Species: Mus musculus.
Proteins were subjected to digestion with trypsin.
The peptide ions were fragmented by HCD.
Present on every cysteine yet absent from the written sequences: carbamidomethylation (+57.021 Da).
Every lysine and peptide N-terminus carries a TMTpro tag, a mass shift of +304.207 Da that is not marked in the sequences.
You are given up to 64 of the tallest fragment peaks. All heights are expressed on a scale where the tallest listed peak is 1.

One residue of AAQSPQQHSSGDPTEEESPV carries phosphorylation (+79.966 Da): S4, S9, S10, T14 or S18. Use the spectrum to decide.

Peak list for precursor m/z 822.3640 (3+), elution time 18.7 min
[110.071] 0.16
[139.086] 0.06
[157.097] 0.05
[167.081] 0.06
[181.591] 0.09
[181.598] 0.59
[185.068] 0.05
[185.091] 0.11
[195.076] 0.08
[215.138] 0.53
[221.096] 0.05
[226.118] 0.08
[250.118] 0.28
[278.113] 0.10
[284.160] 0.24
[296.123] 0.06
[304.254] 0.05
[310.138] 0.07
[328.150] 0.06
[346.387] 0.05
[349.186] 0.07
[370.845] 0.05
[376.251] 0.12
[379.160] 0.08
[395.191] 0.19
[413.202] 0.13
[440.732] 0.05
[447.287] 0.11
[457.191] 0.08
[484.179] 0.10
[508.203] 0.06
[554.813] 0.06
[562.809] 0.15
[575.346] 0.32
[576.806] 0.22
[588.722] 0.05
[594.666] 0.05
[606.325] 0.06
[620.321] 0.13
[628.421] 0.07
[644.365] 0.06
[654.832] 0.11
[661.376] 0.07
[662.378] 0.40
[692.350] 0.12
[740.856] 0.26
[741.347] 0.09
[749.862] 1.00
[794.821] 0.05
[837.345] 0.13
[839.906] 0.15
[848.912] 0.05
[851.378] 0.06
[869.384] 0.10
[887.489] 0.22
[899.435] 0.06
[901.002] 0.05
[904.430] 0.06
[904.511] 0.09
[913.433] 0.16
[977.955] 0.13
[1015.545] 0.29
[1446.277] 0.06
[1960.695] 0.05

Ion evidence (b14++ at 848.912, b15++ at 913.433 and b16++ at 977.955) fits S18, not T14. Fits S18, not S10: b12++ at 749.862, b15++ at 913.433 and b16++ at 977.955. With the modification on S18 there is a fit to b9++ at 620.321, b12++ at 749.862 and b15++ at 913.433; with it on S9 there is not. The residue carrying it is S18: AAQSPQQHSSGDPTEEES(+79.97)PV.

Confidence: 0.99
Annotated peaks:
110.07: Imm-H
157.10: SP-CO internal
167.08: SP-H2O internal
185.09: SP internal
215.14: y2
226.12: PQ internal
284.16: y3-H3PO4
310.14: PTE-H2O internal
328.15: PTE internal
376.25: b1
413.20: y4-H3PO4
447.29: b2
457.19: PTEE internal
575.35: b3
576.81: b8++
620.32: b9++
644.37: b4-H2O
654.83: b10-H2O++
662.38: b4
692.35: b11++
740.86: b12-H2O++
741.35: b12-NH3++
749.86: b12++
839.91: b14-H2O++
848.91: b14++
869.38: y8-H3PO4
887.49: b6
904.43: b15-H2O++
913.43: b15++
977.96: b16++
1015.55: b7